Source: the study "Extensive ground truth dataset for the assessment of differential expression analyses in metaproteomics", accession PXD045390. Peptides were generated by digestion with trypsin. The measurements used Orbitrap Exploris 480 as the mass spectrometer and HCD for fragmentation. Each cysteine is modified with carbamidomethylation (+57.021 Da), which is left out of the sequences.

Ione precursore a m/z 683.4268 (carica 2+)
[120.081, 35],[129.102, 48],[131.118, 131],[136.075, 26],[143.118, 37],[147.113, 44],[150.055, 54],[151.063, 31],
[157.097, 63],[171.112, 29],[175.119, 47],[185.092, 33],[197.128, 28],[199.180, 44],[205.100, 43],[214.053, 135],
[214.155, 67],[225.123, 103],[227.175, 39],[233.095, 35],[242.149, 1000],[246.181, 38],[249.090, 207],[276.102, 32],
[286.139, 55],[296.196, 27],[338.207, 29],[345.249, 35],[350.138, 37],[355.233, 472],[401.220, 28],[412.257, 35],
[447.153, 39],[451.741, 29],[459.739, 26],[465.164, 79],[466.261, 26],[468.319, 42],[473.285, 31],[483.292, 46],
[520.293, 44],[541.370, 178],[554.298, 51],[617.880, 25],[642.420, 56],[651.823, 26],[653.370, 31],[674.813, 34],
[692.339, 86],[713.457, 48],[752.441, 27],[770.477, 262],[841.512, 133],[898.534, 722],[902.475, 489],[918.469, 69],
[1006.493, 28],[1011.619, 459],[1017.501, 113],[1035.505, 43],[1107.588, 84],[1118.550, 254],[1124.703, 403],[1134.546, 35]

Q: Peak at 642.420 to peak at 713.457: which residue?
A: The spacing comes out at 71.037. That corresponds to alanine (A), residue mass 71.037.

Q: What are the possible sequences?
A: IQILGAGATPVVVK (confident)

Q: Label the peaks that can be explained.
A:
242.149: b2
898.534: y10
355.233: b3
1011.619: y11
1124.703: y12
770.477: y8
541.370: y5
841.512: y9
225.123: b2-NH3
214.155: a2
642.420: y6
713.457: y7
129.102: y1-H2O
147.113: y1
199.180: internal IL-CO
468.319: b4
227.175: internal IL
246.181: y2
143.118: internal LG-CO
412.257: y9-H2O++
345.249: y3
171.112: internal LG
338.207: b3-NH3
197.128: internal PV
296.196: internal PVV
617.880: y13-H2O++
Probable co-eluting peptide: TM[+15.9949]TDPLGDMLTR, charge 2, m/z 683.82; its peaks: y1 175.119, b2 249.090, b3 350.138, b4 465.164, y4 520.293, y6 692.339, y8 902.475, y9 1017.501, y10 1118.550